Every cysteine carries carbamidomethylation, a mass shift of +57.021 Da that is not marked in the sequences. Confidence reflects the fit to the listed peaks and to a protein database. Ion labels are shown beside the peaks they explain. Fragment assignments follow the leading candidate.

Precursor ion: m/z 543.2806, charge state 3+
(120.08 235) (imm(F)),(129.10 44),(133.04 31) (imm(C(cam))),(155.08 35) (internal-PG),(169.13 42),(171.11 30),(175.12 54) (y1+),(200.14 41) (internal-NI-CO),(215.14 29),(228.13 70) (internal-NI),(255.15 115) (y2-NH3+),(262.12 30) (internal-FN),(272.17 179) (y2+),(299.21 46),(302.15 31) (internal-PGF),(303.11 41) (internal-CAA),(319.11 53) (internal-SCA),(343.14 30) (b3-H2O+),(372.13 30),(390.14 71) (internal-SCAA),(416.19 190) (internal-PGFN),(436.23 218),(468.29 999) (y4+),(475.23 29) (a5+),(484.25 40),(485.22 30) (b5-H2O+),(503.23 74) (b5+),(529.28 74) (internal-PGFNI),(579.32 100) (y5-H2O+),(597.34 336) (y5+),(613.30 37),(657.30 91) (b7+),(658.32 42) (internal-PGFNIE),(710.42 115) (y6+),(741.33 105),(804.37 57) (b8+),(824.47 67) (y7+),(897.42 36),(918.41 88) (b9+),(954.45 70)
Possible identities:
1. LSCAAPGFNIEPVPR: confident
Modified residues: only the fixed ones | Formula: C72H114N20O21S | Calculated monoisotopic mass: 1626.8188 Da | Error: +0.7 ppm | Intensity explained: 82% | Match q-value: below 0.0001 | Organism: Sordaria macrospora | Residues whose order the peaks leave open: L1-A5, P6-G7, P12-V13

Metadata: Material from Sordaria macrospora was analysed. The sample: strain: R19027 (wild type); genotype: wild type; genome: PRJNA391581; material: mycelium; time: 7 days; medium: BMM liquid medium; method: trypsin digestion, pH 8. Protease used: trypsin.